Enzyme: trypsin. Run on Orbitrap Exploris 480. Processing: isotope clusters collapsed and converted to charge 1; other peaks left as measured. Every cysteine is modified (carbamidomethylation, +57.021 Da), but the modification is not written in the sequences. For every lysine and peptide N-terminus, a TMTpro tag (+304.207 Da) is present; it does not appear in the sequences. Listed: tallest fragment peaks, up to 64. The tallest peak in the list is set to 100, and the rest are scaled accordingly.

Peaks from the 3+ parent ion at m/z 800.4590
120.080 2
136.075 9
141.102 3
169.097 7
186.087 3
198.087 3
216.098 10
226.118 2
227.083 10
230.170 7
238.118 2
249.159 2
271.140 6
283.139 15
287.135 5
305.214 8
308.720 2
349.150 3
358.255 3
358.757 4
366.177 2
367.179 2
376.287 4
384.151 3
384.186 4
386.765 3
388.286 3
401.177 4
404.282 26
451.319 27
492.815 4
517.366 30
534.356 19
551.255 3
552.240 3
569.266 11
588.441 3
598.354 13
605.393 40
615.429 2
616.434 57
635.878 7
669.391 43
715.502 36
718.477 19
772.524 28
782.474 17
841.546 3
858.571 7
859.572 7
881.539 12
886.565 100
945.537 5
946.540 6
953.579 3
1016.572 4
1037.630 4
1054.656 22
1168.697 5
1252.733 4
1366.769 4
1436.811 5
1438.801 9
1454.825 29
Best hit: VLVVGNPANTNAYIAM[+15.9949]K, probability 0.99
Formula: C95[13C]14H181N23[15N]4O30S; Calculated mass: 2398.3539 Da; Matched intensity: 89%; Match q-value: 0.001; Observed mass: 2398.355 Da; Residues whose order the peaks leave open: P7-A8, T10-N11
What each peak is:
120.080 2 [?]
136.075 9 [immonium Y]
141.102 3 [int(PA-CO)]
169.097 7 [int(PA)]
186.087 3 [int(AN)]
198.087 3 [int(NT-H2O)]
216.098 10 [int(NT)]
226.118 2 [?]
227.083 10 [?]
230.170 7 [?]
238.118 2 [?]
249.159 2 [?]
271.140 6 [int(VGN)]
283.139 15 [int(NPA)]
287.135 5 [int(ANT)]
305.214 8 [cleaved tag]
308.720 2 [?]
349.150 3 [int(NAY)]
358.255 3 [?]
358.757 4 [?]
366.177 2 [?]
367.179 2 [?]
376.287 4 [a1+]
384.151 3 [?]
384.186 4 [int(PANT)]
386.765 3 [?]
388.286 3 [?]
401.177 4 [int(ANTN)]
404.282 26 [b1+]
451.319 27 [y1+]
492.815 4 [?]
517.366 30 [b2+]
534.356 19 [y2-CH4SO+]
551.255 3 [?]
552.240 3 [?]
569.266 11 [int(PANTNA)]
588.441 3 [a3+]
598.354 13 [y2+]
605.393 40 [y3-CH4SO+]
615.429 2 [?]
616.434 57 [b3+]
635.878 7 [?]
669.391 43 [y3+]
715.502 36 [b4+]
718.477 19 [y4-CH4SO+]
772.524 28 [b5+]
782.474 17 [y4+]
841.546 3 [?]
858.571 7 [a6+]
859.572 7 [a6+ isotope]
881.539 12 [y5-CH4SO+]
886.565 100 [b6+]
945.537 5 [y5+]
946.540 6 [y5+ isotope]
953.579 3 [?]
1016.572 4 [y6+]
1037.630 4 [b8-NH3+]
1054.656 22 [b8+]
1168.697 5 [b9+]
1252.733 4 [?]
1366.769 4 [b11-NH3+]
1436.811 5 [b12-H2O+]
1438.801 9 [?]
1454.825 29 [b12+]